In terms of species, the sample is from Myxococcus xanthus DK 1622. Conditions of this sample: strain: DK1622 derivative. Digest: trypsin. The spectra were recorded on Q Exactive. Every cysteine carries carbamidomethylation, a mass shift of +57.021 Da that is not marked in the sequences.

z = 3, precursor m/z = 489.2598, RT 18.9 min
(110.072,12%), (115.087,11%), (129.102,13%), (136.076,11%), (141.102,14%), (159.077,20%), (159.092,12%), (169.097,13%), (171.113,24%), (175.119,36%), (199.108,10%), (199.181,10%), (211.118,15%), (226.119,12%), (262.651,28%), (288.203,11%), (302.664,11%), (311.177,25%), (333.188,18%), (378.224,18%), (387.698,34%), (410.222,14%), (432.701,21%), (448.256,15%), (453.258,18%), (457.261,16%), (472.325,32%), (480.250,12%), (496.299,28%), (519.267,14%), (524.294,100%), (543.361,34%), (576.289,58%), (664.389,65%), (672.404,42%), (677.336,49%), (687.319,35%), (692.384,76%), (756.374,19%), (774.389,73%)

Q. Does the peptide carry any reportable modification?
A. Modifications to report: none.

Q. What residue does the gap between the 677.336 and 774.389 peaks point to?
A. The gap comes to 97.053. The residue that fits is proline (P), residue mass 97.053.

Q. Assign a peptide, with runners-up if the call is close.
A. ARPQAPAPTGWASR
Estimated probability: 99%

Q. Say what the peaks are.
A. 141.102 AP-CO internal; 159.077 TG internal; 159.092 W immonium; 169.097 AP internal; 171.113 PT-CO internal; 175.119 y1; 199.108 PT internal; 211.118 b2-NH3; 226.119 PQ internal; 262.651 b5++; 302.664 b6-NH3++; 311.177 b6++; 333.188 y3; 387.698 y7++; 453.258 b4; 496.299 a5; 519.267 y4; 524.294 b5; 576.289 y5; 664.389 a7; 677.336 y6; 692.384 b7; 756.374 y7-H2O; 774.389 y7